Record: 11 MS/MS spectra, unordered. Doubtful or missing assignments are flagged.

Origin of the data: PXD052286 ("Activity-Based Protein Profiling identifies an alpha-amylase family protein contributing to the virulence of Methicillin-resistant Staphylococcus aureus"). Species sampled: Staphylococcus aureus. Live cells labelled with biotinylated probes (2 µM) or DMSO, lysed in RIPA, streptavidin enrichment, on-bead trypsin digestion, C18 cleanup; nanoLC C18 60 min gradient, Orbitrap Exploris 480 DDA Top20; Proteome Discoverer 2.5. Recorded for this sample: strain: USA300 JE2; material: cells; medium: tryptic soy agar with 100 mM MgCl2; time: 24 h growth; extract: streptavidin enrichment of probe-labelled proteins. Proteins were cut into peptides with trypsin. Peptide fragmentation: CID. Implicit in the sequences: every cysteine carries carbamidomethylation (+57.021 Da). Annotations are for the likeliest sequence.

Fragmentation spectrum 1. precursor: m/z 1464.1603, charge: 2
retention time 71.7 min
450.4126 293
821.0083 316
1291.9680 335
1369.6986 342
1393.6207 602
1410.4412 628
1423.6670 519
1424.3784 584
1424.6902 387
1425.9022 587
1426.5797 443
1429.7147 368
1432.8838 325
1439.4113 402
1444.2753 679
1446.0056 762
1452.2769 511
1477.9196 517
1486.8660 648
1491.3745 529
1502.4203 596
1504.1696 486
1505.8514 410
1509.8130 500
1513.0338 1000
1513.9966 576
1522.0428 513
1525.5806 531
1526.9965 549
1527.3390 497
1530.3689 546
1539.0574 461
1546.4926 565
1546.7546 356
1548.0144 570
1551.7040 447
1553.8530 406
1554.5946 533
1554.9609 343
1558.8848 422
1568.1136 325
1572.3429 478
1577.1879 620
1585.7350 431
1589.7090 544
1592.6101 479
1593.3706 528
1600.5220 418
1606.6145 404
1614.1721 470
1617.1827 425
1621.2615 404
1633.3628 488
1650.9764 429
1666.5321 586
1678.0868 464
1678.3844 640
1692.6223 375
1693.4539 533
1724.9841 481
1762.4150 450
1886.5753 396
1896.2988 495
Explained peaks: no assignments
Proposed sequence: unassigned

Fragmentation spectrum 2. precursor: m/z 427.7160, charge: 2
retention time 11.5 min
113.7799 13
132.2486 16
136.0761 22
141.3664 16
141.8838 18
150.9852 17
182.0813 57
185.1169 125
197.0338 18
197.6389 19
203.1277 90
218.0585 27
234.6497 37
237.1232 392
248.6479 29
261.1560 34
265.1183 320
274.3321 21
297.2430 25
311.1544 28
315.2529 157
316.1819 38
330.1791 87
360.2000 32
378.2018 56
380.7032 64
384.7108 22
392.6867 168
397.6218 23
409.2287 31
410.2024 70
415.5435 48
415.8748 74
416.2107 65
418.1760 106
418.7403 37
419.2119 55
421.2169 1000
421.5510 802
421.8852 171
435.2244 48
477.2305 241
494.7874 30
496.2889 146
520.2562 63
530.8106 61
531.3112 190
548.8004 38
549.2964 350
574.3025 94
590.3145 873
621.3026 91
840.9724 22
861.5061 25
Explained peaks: no assignments
Proposed sequence: no confident match

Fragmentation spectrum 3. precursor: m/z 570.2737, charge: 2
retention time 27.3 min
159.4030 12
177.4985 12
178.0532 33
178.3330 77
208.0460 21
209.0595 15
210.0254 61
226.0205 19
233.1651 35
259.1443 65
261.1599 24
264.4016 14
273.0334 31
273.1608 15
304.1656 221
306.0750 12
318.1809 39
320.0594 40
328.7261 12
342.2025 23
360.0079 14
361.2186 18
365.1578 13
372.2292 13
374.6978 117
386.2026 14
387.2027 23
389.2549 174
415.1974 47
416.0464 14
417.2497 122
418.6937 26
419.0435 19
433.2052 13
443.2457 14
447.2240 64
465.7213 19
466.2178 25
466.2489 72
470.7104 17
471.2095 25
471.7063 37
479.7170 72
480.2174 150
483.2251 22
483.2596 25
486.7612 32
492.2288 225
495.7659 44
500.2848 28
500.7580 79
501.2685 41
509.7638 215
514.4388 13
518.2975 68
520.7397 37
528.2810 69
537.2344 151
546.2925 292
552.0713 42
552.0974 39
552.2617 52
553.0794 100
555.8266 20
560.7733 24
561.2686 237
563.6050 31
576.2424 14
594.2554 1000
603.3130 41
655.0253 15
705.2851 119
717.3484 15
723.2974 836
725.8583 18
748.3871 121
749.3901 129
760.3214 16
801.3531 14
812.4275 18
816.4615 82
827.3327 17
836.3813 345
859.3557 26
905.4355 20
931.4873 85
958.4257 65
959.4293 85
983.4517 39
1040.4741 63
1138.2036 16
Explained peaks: no assignments
Proposed sequence: unidentified

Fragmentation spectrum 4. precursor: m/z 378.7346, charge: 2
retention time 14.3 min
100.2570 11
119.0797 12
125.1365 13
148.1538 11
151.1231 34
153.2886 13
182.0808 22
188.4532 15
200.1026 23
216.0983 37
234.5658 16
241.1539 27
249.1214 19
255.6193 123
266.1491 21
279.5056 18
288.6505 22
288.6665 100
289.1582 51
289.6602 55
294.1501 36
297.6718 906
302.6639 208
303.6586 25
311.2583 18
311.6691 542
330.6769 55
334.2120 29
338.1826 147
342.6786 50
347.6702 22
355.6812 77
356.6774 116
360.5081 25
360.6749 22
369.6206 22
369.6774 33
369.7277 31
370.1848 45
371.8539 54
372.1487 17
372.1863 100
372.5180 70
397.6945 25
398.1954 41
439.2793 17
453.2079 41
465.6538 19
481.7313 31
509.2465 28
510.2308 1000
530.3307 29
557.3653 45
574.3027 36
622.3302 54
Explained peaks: no assignments
Proposed sequence: none found

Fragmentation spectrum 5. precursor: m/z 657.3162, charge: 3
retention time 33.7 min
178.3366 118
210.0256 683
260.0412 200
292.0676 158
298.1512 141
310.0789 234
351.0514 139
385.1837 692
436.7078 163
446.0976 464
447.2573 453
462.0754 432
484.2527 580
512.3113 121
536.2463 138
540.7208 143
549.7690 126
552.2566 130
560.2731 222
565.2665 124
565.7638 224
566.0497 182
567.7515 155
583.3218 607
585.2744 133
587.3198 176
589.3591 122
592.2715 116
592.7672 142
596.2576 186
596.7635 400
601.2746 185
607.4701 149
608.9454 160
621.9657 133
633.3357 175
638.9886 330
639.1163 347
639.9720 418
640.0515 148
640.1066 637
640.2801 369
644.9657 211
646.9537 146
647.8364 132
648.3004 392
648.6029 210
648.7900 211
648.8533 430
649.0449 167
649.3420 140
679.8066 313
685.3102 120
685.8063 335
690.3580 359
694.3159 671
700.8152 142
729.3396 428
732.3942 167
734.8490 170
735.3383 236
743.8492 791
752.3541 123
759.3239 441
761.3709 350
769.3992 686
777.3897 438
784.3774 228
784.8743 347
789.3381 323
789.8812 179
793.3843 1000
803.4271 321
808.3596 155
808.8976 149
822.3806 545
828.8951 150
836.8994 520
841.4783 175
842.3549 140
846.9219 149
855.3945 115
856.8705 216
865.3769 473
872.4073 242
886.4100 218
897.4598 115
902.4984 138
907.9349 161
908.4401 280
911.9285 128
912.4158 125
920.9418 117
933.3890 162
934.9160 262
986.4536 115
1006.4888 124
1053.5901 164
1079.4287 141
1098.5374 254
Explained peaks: no assignments
Proposed sequence: no confident match

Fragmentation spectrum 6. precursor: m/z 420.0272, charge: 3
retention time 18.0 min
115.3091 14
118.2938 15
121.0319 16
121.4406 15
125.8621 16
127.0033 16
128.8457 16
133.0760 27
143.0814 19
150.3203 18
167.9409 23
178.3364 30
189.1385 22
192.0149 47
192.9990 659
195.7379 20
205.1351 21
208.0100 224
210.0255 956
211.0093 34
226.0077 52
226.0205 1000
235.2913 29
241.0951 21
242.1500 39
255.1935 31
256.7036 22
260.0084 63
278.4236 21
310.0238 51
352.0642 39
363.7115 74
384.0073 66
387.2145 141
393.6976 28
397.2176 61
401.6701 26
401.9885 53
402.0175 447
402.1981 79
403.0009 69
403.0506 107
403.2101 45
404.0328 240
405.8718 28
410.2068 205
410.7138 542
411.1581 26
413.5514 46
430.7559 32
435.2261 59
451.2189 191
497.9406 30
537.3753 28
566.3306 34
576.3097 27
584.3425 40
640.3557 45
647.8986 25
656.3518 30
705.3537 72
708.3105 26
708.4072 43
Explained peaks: no assignments
Proposed sequence: unknown

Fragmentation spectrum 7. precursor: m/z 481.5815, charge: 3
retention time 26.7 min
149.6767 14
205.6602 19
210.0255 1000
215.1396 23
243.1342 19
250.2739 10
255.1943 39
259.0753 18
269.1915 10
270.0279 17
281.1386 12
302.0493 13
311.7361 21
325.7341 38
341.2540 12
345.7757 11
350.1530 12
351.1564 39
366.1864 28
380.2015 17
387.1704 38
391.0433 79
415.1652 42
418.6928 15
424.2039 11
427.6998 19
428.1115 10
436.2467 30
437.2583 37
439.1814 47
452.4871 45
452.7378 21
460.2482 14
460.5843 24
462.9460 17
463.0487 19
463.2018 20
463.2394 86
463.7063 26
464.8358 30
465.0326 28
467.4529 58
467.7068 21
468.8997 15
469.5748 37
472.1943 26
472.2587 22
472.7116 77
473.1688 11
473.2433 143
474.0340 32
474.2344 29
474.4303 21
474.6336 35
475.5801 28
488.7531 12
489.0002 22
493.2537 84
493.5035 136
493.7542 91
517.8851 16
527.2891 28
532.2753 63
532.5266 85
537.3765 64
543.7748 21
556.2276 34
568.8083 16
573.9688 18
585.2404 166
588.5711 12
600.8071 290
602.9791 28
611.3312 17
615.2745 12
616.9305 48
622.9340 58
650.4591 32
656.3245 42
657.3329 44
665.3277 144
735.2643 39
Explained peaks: no assignments
Proposed sequence: unknown

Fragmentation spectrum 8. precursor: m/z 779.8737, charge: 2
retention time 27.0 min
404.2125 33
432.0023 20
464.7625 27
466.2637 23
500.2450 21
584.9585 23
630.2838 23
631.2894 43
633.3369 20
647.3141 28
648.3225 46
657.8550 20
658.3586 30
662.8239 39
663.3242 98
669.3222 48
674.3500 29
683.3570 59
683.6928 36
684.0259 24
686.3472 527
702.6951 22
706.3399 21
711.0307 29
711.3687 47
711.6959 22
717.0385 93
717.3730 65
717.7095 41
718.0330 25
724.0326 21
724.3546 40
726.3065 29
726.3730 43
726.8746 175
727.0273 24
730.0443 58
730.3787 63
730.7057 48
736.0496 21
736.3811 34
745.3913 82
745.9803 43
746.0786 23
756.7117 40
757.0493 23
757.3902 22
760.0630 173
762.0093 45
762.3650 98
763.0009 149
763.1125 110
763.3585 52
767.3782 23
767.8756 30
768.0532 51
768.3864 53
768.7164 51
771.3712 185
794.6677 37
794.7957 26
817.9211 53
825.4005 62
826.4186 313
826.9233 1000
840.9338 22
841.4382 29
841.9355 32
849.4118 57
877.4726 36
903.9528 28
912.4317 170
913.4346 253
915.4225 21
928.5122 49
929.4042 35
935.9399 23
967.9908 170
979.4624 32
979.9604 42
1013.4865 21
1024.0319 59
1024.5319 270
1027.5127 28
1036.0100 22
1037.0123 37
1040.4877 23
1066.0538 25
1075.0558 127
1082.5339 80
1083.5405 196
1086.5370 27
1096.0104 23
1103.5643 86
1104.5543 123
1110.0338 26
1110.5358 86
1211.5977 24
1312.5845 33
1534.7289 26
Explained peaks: no assignments
Proposed sequence: none found

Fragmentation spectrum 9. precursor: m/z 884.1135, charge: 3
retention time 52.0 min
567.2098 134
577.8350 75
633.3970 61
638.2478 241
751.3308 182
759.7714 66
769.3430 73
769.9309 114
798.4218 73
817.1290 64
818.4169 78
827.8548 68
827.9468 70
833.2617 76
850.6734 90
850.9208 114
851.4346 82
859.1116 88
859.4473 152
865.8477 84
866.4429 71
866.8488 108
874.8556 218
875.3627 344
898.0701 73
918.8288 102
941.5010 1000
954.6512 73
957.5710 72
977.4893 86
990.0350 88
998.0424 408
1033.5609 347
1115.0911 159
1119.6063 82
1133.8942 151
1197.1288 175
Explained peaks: 769.9309 is y14 2+, 941.5010 is y17 2+, 998.0424 is y18 2+, 1033.5609 is y19 2+, 1115.0911 is y20 2+, 769.3430 is b6, 567.2098 is b4-H2O, 638.2478 is b5-H2O, 751.3308 is b6-H2O
Proposed sequence: EEYYAILDDGNLTSHLNELISLK
How sure: 60%
Not ruled out: other (prob. 40%)

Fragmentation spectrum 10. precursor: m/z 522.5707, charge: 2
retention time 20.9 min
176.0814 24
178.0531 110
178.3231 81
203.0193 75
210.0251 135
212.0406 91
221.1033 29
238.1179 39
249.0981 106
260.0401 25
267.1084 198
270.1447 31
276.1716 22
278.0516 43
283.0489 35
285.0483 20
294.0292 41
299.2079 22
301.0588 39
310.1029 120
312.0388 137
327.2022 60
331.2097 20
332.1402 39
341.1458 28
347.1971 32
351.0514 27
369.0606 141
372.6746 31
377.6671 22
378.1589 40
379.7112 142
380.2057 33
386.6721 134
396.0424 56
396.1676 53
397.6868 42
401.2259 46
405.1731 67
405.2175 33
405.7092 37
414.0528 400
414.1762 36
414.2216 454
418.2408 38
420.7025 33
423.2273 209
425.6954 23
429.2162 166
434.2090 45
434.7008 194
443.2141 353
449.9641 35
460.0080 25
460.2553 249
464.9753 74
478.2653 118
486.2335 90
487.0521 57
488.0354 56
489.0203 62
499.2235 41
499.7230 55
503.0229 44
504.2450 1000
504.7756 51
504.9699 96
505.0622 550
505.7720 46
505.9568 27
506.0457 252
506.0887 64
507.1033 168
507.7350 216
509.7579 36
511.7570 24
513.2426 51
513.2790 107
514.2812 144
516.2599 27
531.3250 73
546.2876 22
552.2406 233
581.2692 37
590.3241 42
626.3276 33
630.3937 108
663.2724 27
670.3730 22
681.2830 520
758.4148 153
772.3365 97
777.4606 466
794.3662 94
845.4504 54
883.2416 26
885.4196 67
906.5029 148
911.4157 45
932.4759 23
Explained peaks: no assignments
Proposed sequence: unassigned

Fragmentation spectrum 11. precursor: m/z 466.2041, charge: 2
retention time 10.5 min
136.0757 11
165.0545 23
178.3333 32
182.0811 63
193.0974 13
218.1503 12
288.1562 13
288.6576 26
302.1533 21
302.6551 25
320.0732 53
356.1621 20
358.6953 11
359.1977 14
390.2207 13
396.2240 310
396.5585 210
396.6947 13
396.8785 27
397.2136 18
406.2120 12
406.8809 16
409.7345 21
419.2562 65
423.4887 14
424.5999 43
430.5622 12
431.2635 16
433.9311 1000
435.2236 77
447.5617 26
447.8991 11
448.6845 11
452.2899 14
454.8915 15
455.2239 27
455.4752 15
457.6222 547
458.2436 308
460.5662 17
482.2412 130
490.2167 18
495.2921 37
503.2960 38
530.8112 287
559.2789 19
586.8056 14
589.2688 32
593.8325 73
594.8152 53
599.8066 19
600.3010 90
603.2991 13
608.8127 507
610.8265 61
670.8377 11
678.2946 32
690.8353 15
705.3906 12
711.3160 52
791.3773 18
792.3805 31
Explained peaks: no assignments
Proposed sequence: no confident match